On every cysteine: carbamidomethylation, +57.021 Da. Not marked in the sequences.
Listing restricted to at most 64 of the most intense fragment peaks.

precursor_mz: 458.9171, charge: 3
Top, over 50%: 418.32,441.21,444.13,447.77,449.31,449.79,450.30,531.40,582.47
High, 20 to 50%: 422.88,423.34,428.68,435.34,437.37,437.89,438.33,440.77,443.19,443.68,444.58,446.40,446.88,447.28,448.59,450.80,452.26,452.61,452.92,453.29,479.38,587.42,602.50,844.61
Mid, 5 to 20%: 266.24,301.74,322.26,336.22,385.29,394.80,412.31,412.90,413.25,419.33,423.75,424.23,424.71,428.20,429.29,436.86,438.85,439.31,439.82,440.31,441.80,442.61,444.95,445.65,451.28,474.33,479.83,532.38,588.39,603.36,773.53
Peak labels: -
Hits: unidentified
Measured neutral mass: 1373.729 Da

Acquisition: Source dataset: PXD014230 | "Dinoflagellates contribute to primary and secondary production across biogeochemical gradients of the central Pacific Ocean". Sample details: organism: marine plankton community; material: particulate biomass on filter; setting: 300 m depth; station: 5. Digestion was done with trypsin. Analysis was carried out on Orbitrap Fusion. The fragment scans are low resolution (about ±0.5 m/z).